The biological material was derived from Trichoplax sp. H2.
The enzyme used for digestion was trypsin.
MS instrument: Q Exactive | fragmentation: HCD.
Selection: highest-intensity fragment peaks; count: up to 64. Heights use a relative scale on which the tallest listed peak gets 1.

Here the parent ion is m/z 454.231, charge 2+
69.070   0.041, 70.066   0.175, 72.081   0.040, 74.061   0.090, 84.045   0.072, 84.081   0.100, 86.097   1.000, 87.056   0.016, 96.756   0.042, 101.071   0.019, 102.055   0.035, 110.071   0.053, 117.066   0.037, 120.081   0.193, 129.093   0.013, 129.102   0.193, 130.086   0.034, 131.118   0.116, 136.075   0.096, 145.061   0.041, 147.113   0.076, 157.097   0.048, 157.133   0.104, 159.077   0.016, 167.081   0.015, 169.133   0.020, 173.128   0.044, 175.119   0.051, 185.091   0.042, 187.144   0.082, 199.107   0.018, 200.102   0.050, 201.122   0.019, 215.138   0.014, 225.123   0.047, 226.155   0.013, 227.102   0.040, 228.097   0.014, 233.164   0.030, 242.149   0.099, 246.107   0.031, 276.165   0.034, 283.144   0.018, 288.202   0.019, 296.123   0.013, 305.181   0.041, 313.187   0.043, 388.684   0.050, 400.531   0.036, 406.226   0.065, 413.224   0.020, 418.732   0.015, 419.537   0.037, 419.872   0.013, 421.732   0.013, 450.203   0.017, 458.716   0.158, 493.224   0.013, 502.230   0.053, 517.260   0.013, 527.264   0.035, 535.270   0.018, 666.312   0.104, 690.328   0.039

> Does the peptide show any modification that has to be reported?
No, none to report.

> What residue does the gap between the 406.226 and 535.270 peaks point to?
For a gap of 129.044, the match is glutamate (E), with residue mass 129.043.

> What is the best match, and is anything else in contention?
IQMETGTK
How sure: 0.99

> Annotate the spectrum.
74.061 is imm T | 84.045 is imm E-H2O | 84.081 is imm K-NH3 | 86.097 is imm L/I | 101.071 is imm Q | 102.055 is imm E | 129.102 is y1-H2O | 130.086 is y1-NH3 | 147.113 is y1 | 225.123 is b2-NH3 | 242.149 is b2 | 305.181 is y3 | 388.684 is y7-H2O++ | 406.226 is y4 | 502.230 is b4 | 517.260 is y5-H2O | 535.270 is y5 | 666.312 is y6
Looks chimeric with: SGTLSPEYNHTR/3 at m/z 454.55, with 145.061 is b2 | 175.119 is y1 | 246.107 is b3 | 276.165 is y2 | 413.224 is y3 | 527.264 is y4 | 690.328 is y5